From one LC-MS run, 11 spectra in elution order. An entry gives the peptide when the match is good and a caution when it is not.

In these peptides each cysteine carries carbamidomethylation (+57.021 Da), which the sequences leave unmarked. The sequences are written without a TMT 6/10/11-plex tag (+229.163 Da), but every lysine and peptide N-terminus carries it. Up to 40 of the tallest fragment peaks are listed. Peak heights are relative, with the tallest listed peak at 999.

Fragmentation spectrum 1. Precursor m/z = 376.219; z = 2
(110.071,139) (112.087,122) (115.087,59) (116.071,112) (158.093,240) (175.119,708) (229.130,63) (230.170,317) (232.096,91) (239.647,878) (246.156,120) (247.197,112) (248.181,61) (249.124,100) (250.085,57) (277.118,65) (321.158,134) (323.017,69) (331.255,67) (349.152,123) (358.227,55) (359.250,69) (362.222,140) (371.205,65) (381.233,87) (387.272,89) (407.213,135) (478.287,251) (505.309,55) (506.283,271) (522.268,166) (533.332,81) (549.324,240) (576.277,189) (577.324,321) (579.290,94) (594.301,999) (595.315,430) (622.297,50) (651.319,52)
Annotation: no ion series assigned
Hits: not identified

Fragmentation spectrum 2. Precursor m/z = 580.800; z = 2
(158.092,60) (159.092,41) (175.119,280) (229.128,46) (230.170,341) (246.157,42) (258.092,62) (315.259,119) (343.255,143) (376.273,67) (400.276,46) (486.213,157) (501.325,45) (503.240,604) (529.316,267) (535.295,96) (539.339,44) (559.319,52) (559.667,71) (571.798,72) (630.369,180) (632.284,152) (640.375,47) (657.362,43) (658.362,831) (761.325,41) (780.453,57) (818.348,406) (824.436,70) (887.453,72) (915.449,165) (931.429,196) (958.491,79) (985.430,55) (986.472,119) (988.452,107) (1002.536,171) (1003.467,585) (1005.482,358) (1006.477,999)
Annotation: 658.362 [b4], 503.240 [y4], 230.170 [intact tag], 175.119 [y1], 529.316 [b3], 630.369 [a4], 486.213 [y4-NH3], 632.284 [y5], 571.798 [p-H2O 2+], 158.092 [y1-NH3], 400.276 [b2], 501.325 [a3], 761.325 [y6]
Hits:
1. VAEECAPR: possible, 55%
2. something else: possible, 45%

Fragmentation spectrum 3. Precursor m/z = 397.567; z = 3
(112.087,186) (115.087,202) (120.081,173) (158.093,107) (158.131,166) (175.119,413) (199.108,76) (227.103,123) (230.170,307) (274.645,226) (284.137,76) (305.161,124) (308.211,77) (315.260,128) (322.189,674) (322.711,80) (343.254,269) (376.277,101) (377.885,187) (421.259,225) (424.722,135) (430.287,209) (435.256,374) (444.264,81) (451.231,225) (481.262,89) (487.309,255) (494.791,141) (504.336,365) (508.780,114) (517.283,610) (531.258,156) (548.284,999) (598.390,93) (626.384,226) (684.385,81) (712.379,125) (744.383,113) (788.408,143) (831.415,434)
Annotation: 548.284 [y4], 322.189 [y2], 831.415 [y7-NH3], 175.119 [y1], 435.256 [b6 2+], 230.170 [intact tag], 343.254 [b1], 487.309 [b3], 274.645 [y4 2+], 626.384 [b4-NH3], 451.231 [y3], 430.287 [b2], 112.087 [immonium R-NH3], 120.081 [immonium F], 531.258 [y4-NH3], 424.722 [y7 2+], 315.260 [a1], 305.161 [y2-NH3], 227.103 [int(PE)], 744.383 [y6-NH3], 158.093 [y1-NH3], 199.108 [int(PE-CO)]
Hits:
1. LSGRPEFR: confident, 99%
Modified residues: only the fixed ones
Backbone bonds with an ion: 7 of 7
Residues whose order the peaks leave open: none

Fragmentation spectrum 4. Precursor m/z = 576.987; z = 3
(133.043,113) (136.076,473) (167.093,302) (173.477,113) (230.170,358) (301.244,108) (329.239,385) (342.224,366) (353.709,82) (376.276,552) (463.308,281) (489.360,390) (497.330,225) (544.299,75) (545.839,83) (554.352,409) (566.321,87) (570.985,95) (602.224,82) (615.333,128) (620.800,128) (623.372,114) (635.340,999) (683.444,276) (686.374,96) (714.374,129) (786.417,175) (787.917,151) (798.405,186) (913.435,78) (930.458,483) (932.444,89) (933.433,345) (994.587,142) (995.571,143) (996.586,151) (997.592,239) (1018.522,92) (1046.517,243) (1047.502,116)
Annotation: no ion series assigned
Hits: no reliable match

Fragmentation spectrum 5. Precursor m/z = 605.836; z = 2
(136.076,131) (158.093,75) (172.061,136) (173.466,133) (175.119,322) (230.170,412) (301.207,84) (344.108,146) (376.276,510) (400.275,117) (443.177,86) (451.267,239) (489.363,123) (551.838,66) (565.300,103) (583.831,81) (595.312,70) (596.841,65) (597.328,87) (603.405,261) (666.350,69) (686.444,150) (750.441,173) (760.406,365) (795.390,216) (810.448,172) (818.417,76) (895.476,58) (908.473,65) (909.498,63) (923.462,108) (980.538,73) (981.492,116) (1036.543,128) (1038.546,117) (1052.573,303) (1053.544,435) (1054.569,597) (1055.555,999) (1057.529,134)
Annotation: 230.170 [intact tag], 175.119 [y1], 136.076 [immonium Y], 1036.543 [b7], 597.328 [p-NH3 2+], 818.417 [y7], 158.093 [y1-NH3], 595.312 [b3]
Hits:
1. YMAEVGRR: unlikely, 20%
2. YCLWAIR: unlikely, 10%
3. something else: likely, 70%

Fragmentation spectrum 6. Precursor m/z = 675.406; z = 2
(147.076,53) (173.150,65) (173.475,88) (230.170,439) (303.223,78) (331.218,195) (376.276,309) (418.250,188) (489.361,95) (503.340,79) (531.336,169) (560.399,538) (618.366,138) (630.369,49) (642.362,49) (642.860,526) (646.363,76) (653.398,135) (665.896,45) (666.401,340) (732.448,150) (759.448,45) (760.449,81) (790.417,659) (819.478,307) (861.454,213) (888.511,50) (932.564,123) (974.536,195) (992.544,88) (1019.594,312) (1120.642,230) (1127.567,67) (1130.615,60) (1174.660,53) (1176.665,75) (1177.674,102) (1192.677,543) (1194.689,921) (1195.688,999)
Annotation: 790.417 [b6], 560.399 [y3], 230.170 [intact tag], 666.401 [p-H2O 2+], 1019.594 [y8], 376.276 [y1], 819.478 [y6], 861.454 [b7], 974.536 [b8], 331.218 [b1], 418.250 [b2], 531.336 [b3], 732.448 [y5], 618.366 [b4], 932.564 [y7], 489.361 [y2], 503.340 [a3], 303.223 [a1]
Hits:
1. TSLSGDALK: confident, 98%
Modified residues: only the fixed ones
Backbone bonds with an ion: 7 of 8
Residues whose order the peaks leave open: G5-D6

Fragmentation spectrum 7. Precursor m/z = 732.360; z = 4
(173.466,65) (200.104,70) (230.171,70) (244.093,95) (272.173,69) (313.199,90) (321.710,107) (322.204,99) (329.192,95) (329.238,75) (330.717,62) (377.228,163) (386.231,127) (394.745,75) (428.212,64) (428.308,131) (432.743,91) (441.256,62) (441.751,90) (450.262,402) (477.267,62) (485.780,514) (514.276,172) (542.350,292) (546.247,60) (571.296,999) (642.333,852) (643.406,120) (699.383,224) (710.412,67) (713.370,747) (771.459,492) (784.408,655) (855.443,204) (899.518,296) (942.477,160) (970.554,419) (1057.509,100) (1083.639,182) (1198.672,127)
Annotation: 571.296 [y6], 642.333 [y7], 713.370 [y8], 784.408 [y9], 771.459 [b5], 970.554 [b7], 899.518 [b6], 542.350 [b3], 855.443 [y10], 1083.639 [b8], 514.276 [y5], 942.477 [y11], 428.308 [b2], 1198.672 [b9], 1057.509 [y12], 244.093 [int(DQ)], 329.192 [y3], 329.238 [b1], 230.171 [intact tag], 200.104 [int(QA)], 272.173 [y2], 428.212 [int(QALD)]
Hits:
1. VVNTQQALDQAGANDDDSAAAAGGQGPR: confident, 99%
Modified residues: only the fixed ones
Backbone bonds with an ion: 18 of 27
Residues whose order the peaks leave open: T4-Q5, Q10-D16, G24-Q25, P27-R28

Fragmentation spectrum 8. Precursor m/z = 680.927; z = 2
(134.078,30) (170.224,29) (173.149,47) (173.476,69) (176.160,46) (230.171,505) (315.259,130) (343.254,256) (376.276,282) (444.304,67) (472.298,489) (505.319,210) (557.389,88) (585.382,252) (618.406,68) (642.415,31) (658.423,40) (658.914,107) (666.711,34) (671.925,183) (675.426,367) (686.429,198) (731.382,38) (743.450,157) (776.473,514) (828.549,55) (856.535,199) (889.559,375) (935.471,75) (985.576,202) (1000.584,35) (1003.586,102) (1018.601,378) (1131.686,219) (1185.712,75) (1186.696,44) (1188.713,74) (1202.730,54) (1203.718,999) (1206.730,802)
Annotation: 776.473 [y5], 230.171 [intact tag], 472.298 [b2], 1018.601 [y7], 889.559 [y6], 675.426 [y4], 376.276 [y1], 343.254 [b1], 585.382 [b3], 505.319 [y2], 985.576 [b7], 856.535 [b6], 686.429 [b4], 671.925 [p-H2O 2+], 743.450 [b5], 315.259 [a1], 557.389 [a3], 618.406 [y3], 444.304 [a2], 1000.584 [y7-H2O]
Hits:
1. LEITGIEK: confident, 99%
Modified residues: only the fixed ones
Backbone bonds with an ion: 7 of 7
Residues whose order the peaks leave open: none

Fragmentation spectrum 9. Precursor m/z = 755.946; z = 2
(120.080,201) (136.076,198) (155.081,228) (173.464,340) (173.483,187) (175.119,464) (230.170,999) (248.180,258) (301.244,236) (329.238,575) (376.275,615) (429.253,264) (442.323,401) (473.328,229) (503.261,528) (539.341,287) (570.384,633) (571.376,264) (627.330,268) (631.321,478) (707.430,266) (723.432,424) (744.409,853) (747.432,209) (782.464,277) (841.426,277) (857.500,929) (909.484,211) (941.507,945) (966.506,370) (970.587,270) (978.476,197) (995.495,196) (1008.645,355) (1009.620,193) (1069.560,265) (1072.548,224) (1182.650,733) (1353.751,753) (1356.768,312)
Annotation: 230.170 [intact tag], 941.507 [y9], 1182.650 [y11], 570.384 [b3], 329.238 [b1], 503.261 [y5], 175.119 [y1], 442.323 [b2], 1008.645 [b7], 1069.560 [y10], 301.244 [a1], 747.432 [p-NH3 2+]
Hits:
1. VLQPLLDEAGAR: likely, 80%
2. something else: unlikely, 20%

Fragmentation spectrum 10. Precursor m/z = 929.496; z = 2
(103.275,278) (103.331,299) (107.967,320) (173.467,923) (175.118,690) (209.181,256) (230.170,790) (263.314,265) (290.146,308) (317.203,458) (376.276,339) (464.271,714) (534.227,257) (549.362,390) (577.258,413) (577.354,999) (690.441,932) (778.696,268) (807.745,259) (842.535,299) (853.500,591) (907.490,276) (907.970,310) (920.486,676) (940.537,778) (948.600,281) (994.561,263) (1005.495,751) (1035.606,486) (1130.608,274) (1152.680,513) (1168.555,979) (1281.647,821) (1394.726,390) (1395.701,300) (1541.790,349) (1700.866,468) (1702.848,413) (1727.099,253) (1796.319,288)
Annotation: 577.354 [b3], 1168.555 [y10], 690.441 [b4], 1281.647 [y11], 230.170 [intact tag], 940.537 [b6], 1005.495 [y9], 464.271 [b2], 175.118 [y1], 920.486 [p-H2O 2+], 853.500 [b5], 1152.680 [b8], 1035.606 [b7-H2O], 317.203 [b1], 577.258 [y5], 549.362 [a3], 1394.726 [y12], 1541.790 [y13], 290.146 [y2]
Hits:
1. SFLLYSIVEGTEDR: confident, 99%
Modified residues: only the fixed ones
Backbone bonds with an ion: 10 of 13
Residues whose order the peaks leave open: I7-V8, G10-E12

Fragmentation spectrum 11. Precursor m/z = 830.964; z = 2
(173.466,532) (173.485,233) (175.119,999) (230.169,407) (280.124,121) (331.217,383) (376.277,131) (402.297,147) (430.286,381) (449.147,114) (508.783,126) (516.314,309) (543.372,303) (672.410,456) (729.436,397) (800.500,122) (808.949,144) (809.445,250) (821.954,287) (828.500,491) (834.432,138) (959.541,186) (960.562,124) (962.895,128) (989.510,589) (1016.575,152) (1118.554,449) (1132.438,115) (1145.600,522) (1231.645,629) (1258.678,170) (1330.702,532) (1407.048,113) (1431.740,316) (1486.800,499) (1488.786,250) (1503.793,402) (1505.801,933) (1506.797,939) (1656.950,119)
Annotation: 175.119 [y1], 1231.645 [y11], 989.510 [y9], 1330.702 [y12], 1145.600 [b9], 1486.800 [b12], 828.500 [b6], 672.410 [b4], 1118.554 [y10], 230.169 [intact tag], 729.436 [b5], 331.217 [b1], 430.286 [b2], 516.314 [y4], 543.372 [b3], 821.954 [p-H2O 2+], 959.541 [b7], 1258.678 [b10], 1016.575 [b8], 402.297 [a2]
Hits:
1. TVLEGVMGELLDR: confident, 99%
Modified residues: only the fixed ones
Backbone bonds with an ion: 11 of 12
Residues whose order the peaks leave open: L11-D12

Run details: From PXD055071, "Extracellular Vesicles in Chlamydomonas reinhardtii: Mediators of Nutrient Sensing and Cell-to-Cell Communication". The sample was sourced from Chlamydomonas reinhardtii. Experimental condition: material: extracellular vesicles from culture medium. Protein cleavage by trypsin. Acquired on Orbitrap Fusion with HCD.